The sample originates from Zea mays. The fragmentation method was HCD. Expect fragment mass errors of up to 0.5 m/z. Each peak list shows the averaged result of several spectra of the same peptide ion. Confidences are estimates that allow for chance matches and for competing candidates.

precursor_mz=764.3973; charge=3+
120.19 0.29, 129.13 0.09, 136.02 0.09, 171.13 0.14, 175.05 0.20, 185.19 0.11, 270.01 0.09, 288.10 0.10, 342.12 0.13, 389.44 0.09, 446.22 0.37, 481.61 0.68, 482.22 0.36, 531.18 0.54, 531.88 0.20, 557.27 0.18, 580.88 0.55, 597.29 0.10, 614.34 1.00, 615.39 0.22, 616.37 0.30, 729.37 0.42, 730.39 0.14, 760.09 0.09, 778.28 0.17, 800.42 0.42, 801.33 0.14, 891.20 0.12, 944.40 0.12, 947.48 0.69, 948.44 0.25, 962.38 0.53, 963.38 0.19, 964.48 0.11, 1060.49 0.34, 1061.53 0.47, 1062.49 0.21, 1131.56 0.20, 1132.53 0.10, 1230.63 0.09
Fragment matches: F immonium 120.19; y(1) 175.05; y(2) 288.10; b(3)-H2O 342.12; b(8)++ 446.22; b(10)++ or y(10)++ 531.18; y(5) 557.27; b(11)++ 580.88; y(6)-NH3 597.29; y(6) 614.34; y(6) iso1 615.39; y(7) 729.37; y(7) iso1 730.39; b(7) 778.28; y(8) 800.42; y(8) iso1 801.33; b(9)-H2O 944.40; y(9) 947.48; y(9) iso1 948.44; b(9) 962.38; b(9) iso1 963.38; y(10) 1060.49; b(10) 1061.53; b(10) iso1 1062.49; y(11) 1131.56; y(11) iso1 1132.53; y(12) 1230.63
Top candidate: M(+15.99)PDVAM(+15.99)TLAVVALFADGPTAIR (prob. 99%)
PTMs: oxidation on M1 and oxidation on M6; Formula: C101H167N25O31S2; Calculated mass: 2290.1701 Da; Cleavages seen: 13 of 21; Residues whose order the peaks leave open: M1-T7, P18-A20